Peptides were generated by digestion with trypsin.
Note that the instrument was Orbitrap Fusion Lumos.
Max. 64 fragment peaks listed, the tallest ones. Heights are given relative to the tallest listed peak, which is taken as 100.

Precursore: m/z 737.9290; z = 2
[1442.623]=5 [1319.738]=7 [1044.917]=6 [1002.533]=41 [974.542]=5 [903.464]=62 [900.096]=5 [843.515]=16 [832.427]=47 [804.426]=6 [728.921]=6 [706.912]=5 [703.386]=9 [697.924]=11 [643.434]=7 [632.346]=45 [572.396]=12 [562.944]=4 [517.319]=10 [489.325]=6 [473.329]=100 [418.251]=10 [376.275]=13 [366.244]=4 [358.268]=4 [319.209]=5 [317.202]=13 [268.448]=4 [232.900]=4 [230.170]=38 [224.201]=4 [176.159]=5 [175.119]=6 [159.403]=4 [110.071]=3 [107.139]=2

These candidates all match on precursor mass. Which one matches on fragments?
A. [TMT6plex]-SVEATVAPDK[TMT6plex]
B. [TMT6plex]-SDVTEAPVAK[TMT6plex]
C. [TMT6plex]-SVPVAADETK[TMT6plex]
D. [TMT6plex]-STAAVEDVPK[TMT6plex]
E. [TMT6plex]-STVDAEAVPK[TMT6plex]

Option E, [TMT6plex]-STVDAEAVPK[TMT6plex]. b and y ions matched: 2 for A, 6 for B, 2 for C, 7 for D and 13 for E.

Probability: 99%
Identified fragments: y1 at 376.275, y2 at 473.329, y3 at 572.396, y4 at 643.434, y6 at 843.515, b1 at 317.202, b2 at 418.251, b3 at 517.319, b4 at 632.346, b5 at 703.386, b6 at 832.427, b7 at 903.464, b8 at 1002.533, y1-H2O at 358.268, a3 at 489.325, a6 at 804.426, a8 at 974.542, p-H2O 2+ at 728.921, cleaved tag at 230.170